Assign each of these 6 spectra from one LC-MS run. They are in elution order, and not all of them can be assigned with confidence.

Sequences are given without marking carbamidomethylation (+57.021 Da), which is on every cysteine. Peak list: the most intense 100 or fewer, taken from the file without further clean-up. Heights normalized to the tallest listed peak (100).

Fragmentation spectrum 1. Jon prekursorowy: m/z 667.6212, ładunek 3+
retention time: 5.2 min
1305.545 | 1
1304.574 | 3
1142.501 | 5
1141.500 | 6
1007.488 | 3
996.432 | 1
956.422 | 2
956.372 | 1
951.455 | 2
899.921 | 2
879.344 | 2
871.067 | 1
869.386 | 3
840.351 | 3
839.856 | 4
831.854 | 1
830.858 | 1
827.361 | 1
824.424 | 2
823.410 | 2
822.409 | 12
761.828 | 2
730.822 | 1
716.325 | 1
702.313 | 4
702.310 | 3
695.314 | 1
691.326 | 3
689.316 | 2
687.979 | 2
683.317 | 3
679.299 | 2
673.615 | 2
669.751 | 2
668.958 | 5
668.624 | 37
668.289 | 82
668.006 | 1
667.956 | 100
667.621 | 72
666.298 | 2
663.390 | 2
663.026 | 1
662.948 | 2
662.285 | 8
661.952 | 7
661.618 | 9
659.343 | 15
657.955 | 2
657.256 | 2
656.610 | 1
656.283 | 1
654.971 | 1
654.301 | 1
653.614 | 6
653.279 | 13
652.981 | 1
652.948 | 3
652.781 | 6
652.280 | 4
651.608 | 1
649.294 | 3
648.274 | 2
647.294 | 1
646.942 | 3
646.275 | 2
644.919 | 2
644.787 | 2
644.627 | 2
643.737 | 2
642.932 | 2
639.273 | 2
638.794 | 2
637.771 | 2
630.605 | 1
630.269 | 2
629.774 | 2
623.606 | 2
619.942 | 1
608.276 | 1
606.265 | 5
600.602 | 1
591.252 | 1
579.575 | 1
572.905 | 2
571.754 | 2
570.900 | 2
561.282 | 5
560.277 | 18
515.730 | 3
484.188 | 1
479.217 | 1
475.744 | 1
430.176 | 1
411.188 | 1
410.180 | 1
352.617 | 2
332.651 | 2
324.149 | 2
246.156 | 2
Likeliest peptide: NAHSATTWSGQYVGGAEAR with a calcium ion in place of two protons (+37.947 Da); the site is not settled
Est. probability: 90%
Other contenders: n/a
What each peak is: y(2)+ (246.16), y(4)+ (484.19), y(16)++ (839.86), b(4)+ (410.18), b(7)+ (683.32), b(8)+ (869.39), b(9)+ (956.42), b(11)+ (1141.50), b(12)+ (1304.57), b(12)++ (652.78), b(13)++ (702.31), b(14)++ (730.82), y(16)-H2O++ (830.86), b(10)-NH3+ (996.43), prec-H2O+++ (661.62), prec+++ (667.62), prec-H2O+++ isotope (661.95), prec-H2O+++ 2nd isotope (662.29), prec+++ isotope (667.96), prec+++ 2nd isotope (668.29), prec+++ 3rd isotope (668.62), y(16)++ isotope (840.35), b(11)+ isotope (1142.50)

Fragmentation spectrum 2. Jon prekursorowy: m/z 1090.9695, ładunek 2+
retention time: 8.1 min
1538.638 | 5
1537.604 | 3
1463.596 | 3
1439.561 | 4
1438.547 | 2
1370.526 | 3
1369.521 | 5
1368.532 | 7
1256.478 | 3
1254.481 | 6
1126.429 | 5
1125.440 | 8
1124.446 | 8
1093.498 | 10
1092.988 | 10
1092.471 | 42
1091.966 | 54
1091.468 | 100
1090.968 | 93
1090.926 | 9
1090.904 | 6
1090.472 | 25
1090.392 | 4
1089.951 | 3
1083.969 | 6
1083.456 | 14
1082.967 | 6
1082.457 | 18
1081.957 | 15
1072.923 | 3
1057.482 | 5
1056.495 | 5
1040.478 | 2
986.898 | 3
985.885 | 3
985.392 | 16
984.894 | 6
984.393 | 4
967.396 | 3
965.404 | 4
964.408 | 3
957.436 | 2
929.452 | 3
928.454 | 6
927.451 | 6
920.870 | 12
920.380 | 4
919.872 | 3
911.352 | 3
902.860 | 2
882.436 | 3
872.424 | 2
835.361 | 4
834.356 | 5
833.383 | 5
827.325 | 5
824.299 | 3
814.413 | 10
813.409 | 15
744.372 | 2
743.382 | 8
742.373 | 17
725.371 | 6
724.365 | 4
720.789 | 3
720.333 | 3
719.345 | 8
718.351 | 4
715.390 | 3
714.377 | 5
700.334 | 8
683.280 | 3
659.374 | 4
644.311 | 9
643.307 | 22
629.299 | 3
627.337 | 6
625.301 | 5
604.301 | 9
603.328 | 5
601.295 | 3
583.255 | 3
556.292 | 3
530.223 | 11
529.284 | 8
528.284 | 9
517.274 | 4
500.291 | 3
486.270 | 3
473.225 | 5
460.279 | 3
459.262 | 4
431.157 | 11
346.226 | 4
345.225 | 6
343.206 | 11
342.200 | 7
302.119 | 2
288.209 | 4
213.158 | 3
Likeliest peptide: IVEWDVANECMDDSGN[Deamidated]GLR
Est. probability: 98%
Other contenders: n/a
What each peak is: y(3)+ (345.23), y(5)+ (517.27), y(6)+ (604.30), y(7)+ (719.35), y(8)+ (834.36), y(9)+ (965.40), y(10)+ (1125.44), y(11)+ (1254.48), y(12)+ (1368.53), y(13)+ (1439.56), y(14)+ (1538.64), y(15)++ (827.33), y(17)++ (984.89), b(2)+ (213.16), b(3)+ (342.20), b(4)+ (528.28), b(5)+ (643.31), b(6)+ (742.37), b(7)+ (813.41), b(8)+ (927.45), b(9)+ (1056.50), y(16)-H2O++ (911.35), b(5)-H2O+ (625.30), b(6)-H2O+ (724.37), a(4)+ (500.29), prec-H2O++ (1081.96), prec++ (1090.97), internal EWD (431.16), internal VEWD (530.22), b(5)+ isotope (644.31), b(6)+ isotope (743.38), b(7)+ isotope (814.41), y(8)+ isotope (835.36), b(8)+ isotope (928.45), b(8)+ 2nd isotope (929.45), prec-H2O++ isotope (1082.46), prec-H2O++ 2nd isotope (1082.97), prec++ isotope (1091.47), prec++ 2nd isotope (1091.97), prec++ 3rd isotope (1092.47)

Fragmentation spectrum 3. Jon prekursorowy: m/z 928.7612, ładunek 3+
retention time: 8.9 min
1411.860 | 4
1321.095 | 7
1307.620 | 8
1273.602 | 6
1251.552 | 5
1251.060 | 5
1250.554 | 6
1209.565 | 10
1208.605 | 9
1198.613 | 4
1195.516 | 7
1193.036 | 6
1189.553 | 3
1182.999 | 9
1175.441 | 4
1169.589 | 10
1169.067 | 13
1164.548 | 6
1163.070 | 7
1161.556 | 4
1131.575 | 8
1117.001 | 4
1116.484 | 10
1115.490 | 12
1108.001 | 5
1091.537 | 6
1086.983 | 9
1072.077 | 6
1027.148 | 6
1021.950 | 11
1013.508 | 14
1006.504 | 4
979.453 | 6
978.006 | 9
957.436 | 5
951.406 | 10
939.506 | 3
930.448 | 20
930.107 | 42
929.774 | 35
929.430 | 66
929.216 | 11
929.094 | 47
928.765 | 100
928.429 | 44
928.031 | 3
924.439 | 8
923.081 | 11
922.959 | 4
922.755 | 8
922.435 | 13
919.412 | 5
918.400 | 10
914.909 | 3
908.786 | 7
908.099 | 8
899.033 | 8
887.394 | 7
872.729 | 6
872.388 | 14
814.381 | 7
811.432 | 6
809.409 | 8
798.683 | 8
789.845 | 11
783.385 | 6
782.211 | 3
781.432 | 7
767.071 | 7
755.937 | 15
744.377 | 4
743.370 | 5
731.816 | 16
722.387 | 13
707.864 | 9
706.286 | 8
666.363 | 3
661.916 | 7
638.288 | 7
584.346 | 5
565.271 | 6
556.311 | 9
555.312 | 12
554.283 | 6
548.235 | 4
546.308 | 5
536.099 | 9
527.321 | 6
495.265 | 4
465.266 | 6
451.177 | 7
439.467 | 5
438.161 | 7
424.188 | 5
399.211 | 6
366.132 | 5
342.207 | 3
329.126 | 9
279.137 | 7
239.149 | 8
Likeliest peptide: GLLDGVGMQSHIN[Deamidated]ADM[Oxidation]N[Deamidated]GFSGIQNYK
Est. probability: 40%
Other contenders: GLLDGVGMQSHINADM[Oxidation]N[Deamidated]GFSGIQNYK as its M+1 isotope (5%); GLLDGVGM[Oxidation]QSHIN[Deamidated]ADMN[Deamidated]GFSGIQNYK (5%)
What each peak is (top candidate): y(6)+ (722.39), y(7)+ (809.41), y(9)+ (1013.51), y(11)++ (638.29), y(17)++ (957.44), y(19)++ (1086.98), y(20)++ (1115.49), b(6)+ (555.31), b(8)+ (743.37), b(12)+ (1208.61), b(18)++ (914.91), b(22)++ (1117.00), b(22)-H2O++ (1108.00), a(6)+ (527.32), prec-H2O+++ (922.76), prec+++ (928.77), b(8)+ isotope (744.38), prec-H2O+++ isotope (923.08), prec+++ isotope (929.09), prec+++ 2nd isotope (929.43)

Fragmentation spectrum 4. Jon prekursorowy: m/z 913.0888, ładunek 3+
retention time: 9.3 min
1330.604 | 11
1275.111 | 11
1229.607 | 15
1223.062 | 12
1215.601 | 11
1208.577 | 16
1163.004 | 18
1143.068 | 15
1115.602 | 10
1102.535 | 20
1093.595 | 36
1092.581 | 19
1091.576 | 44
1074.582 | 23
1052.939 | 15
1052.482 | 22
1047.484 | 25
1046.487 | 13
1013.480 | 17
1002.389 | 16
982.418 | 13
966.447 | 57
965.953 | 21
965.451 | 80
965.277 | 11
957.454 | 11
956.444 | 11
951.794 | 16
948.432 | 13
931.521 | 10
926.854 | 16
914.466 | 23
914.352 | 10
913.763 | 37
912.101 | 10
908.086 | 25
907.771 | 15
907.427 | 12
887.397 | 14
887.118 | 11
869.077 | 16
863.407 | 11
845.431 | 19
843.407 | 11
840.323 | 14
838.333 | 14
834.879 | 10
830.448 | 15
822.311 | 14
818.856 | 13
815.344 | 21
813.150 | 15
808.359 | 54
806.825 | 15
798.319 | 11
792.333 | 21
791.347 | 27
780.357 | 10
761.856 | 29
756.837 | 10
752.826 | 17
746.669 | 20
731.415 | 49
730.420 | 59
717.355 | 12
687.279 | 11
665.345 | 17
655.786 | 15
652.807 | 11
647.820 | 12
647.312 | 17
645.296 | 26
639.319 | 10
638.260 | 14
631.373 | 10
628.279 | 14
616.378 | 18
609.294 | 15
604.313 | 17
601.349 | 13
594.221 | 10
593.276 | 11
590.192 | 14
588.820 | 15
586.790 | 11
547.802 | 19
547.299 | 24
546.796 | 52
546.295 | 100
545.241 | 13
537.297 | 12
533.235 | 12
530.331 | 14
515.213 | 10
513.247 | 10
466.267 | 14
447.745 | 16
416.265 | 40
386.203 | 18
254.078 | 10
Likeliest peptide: IGTCVNYPFYNN[Deamidated]SDPTYNSILQR
Est. probability: 45%
Other contenders: IGTCVNYPFYN[Deamidated]NSDPTYNSILQR (40%)
What each peak is (top candidate): y(3)+ (416.27), y(5)+ (616.38), y(6)+ (730.42), y(9)+ (1091.58), y(9)++ (546.30), y(11)++ (647.31), y(13)++ (761.86), y(14)++ (843.41), y(16)++ (965.45), b(6)+ (645.30), b(7)+ (808.36), b(9)+ (1052.48), y(9)-H2O++ (537.30), y(14)-NH3++ (834.88), y(16)-H2O++ (956.44), b(5)-H2O+ (513.25), b(6)-NH3+ (628.28), b(7)-NH3+ (791.35), b(8)-H2O+ (887.40), prec-NH3+++ (907.43), y(9)++ isotope (546.80), y(9)++ 2nd isotope (547.30), y(9)++ 3rd isotope (547.80), y(16)++ isotope (965.95), y(9)+ isotope (1092.58)

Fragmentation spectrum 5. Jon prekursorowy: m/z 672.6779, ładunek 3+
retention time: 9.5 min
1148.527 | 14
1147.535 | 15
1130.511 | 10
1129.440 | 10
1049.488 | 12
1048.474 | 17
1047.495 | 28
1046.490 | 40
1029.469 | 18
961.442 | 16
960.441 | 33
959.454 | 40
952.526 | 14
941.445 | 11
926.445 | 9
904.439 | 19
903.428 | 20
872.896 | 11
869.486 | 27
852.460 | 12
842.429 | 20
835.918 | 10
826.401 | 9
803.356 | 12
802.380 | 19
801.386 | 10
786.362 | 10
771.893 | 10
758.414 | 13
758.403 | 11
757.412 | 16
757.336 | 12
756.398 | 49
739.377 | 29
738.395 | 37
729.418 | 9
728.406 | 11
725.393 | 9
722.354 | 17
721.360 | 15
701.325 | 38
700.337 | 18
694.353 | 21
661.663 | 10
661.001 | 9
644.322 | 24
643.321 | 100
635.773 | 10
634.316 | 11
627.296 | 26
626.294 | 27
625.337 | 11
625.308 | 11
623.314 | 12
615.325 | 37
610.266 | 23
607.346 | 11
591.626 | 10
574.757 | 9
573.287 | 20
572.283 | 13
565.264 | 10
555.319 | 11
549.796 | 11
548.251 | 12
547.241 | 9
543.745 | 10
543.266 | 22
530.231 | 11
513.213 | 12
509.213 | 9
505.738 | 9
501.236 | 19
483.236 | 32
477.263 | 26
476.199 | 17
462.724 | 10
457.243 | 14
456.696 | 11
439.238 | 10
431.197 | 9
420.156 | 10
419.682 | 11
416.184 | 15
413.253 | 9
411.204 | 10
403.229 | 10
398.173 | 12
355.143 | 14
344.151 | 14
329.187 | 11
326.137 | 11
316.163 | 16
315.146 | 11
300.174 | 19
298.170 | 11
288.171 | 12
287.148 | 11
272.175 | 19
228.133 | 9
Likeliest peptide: INTQWLLTSGTTE[Dehydrated]ANAWK
Est. probability: 45%
Other contenders: INTQWLLTSGTT[Dehydrated]EANAWK (30%); INTQWLLTSGT[Dehydrated]TEANAWK (10%)
What each peak is (top candidate): y(6)+ (700.34), y(7)+ (801.39), y(9)+ (959.45), y(10)+ (1046.49), y(11)+ (1147.54), b(2)+ (228.13), b(3)+ (329.19), b(4)+ (457.24), b(5)+ (643.32), b(6)+ (756.40), b(7)+ (869.49), y(2)-NH3+ (316.16), y(4)-NH3+ (501.24), y(5)-NH3+ (572.28), y(9)-H2O+ (941.45), y(10)-NH3+ (1029.47), y(11)-NH3+ (1130.51), y(11)-H2O++ (565.26), y(14)-NH3++ (771.89), y(15)-NH3++ (835.92), b(5)-H2O+ (625.31), b(5)-NH3+ (626.29), b(6)-H2O+ (738.40), b(6)-NH3+ (739.38), b(7)-NH3+ (852.46), b(8)-H2O+ (952.53), a(5)+ (615.33), a(6)+ (728.41), internal WLL (413.25), internal NTQW (530.23), b(5)+ isotope (644.32), y(10)+ isotope (1047.50)

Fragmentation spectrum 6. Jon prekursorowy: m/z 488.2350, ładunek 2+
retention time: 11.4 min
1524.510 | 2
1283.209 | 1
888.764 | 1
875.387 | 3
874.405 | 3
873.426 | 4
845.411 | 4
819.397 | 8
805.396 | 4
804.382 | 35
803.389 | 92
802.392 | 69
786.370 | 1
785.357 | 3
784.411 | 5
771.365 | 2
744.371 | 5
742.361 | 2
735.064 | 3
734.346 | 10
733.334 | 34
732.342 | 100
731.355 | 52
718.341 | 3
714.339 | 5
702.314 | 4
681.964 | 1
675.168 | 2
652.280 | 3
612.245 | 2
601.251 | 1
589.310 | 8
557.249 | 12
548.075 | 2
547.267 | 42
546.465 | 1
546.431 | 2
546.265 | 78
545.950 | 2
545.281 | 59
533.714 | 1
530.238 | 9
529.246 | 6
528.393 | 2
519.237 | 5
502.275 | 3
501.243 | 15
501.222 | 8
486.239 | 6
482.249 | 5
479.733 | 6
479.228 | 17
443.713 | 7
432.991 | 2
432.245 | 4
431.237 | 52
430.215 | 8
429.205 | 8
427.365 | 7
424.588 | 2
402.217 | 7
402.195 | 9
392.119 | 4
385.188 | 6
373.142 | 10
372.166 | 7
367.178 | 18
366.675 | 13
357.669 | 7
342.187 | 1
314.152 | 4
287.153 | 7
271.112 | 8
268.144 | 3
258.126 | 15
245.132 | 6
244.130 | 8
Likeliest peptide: TAAWN[Deamidated]GAQR
Est. probability: 99%
Other contenders: n/a
What each peak is: y(4)+ (431.24), y(5)+ (546.27), y(6)+ (732.34), y(6)++ (366.68), y(7)+ (803.39), y(7)++ (402.20), y(8)+ (874.41), b(3)+ (244.13), b(4)+ (430.22), y(5)-NH3+ (529.25), y(8)-NH3++ (429.21), a(4)+ (402.22), prec-H2O++ (479.23), internal AW (258.13), prec-H2O++ isotope (479.73), y(5)+ isotope (547.27)

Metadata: The origin of the sample is Acetivibrio thermocellus DSM 2360. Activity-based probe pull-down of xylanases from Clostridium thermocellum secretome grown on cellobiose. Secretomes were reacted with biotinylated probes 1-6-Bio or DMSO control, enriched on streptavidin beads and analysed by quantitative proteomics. Sample details: strain: DSM 2360; material: secretome; medium: MTC medium with cellobiose. The sample was digested using trypsin. Note that the instrument was timsTOF HT.